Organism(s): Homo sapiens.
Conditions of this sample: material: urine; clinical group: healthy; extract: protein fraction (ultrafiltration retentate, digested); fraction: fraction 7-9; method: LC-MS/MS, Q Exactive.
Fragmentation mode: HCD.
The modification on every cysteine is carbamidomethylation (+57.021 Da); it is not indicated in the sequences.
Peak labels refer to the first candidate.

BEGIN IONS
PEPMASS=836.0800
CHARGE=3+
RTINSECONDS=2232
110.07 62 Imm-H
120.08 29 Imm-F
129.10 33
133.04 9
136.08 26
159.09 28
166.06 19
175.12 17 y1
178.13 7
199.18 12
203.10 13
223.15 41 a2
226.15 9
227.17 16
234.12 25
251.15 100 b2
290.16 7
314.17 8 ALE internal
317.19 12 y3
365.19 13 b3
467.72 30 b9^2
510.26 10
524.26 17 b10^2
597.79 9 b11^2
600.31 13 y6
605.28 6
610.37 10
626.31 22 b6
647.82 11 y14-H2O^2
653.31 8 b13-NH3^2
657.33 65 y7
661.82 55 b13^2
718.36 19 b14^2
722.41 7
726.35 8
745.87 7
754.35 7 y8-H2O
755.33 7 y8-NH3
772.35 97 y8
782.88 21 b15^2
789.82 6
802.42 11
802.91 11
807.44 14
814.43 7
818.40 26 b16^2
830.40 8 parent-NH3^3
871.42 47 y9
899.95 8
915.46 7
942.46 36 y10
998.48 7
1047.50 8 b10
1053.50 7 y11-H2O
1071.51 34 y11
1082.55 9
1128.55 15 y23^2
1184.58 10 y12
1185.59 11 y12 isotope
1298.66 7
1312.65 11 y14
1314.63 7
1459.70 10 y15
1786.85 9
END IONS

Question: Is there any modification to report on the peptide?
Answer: Yes, the peptide is modified: deamidation on N18.

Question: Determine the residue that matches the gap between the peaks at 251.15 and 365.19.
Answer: The distance between the peaks is 114.04, which fits the residue mass of asparagine (N), 114.04.

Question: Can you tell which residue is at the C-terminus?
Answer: That is arginine (R).

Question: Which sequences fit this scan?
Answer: LHNFGGNHGLFGALEAVN(deam)GGPEAAR [0.99]